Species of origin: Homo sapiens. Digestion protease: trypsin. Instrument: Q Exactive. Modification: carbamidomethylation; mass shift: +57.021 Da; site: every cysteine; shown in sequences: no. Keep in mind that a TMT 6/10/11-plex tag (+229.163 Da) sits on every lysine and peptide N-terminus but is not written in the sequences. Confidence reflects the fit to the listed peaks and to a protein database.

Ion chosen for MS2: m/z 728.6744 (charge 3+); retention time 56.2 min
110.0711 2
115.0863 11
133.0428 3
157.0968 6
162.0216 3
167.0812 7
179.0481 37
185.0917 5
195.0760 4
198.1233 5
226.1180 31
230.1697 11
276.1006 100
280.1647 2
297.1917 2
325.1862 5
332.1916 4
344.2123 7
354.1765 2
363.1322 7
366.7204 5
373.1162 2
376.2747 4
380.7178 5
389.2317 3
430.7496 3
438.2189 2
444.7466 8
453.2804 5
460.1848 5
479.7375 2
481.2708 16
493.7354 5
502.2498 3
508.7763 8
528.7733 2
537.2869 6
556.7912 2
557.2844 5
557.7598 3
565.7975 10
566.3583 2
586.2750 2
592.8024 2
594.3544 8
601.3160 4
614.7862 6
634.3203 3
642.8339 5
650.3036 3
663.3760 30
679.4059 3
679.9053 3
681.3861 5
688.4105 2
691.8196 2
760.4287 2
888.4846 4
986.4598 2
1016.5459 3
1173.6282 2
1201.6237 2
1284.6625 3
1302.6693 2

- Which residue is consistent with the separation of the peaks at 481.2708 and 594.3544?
  Difference 113.0836, in line with leucine or isoleucine (L/I) (residue mass 113.0841).

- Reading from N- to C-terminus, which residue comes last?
  C (cysteine).

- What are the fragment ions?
  y1 at 179.0481 | y2 at 276.1006 | y3 at 363.1322 | y4 at 460.1848 | b1 at 344.2123 | b2 at 481.2708 | b3 at 594.3544 | b6 at 986.4598 | b6++ at 493.7354 | b7++ at 557.7598 | b8++ at 586.2750 | b9++ at 614.7862 | b10++ at 650.3036 | b4-H3PO4 at 663.3760 | b4-H3PO4++ at 332.1916 | b5-H3PO4 at 760.4287 | b5-H3PO4++ at 380.7178 | b6-H3PO4 at 888.4846 | b6-H3PO4++ at 444.7466 | b7-H3PO4 at 1016.5459 | b7-H3PO4++ at 508.7763 | b8-H3PO4++ at 537.2869 | b9-H3PO4++ at 565.7975 | b10-H3PO4 at 1201.6237 | b10-H3PO4++ at 601.3160 | b11-H3PO4 at 1302.6693 | b11-H2O++ at 691.8196 | a2 at 453.2804 | a3 at 566.3583 | internal PS-CO at 157.0968 | internal PS-H2O at 167.0812 | internal PS at 185.0917 | internal PQ-CO at 198.1233 | internal PQ at 226.1180 | internal PQV at 325.1862 | internal PQQ at 354.1765 | imm H at 110.0711 | imm C(cam) at 133.0428 | cleaved tag at 230.1697

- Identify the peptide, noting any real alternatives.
  * NHLS[+79.9663]PQQGGATPQVPSPC	confident

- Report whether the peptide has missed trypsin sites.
  No, none.

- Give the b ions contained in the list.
  b1, b2, b3, b6, b7, b8, b9 and b10.

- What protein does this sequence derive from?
  Sentrin-specific protease 3 (SENP3, Q9H4L4), residues 166 to 183.

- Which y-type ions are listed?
  y1, y2, y3 and y4.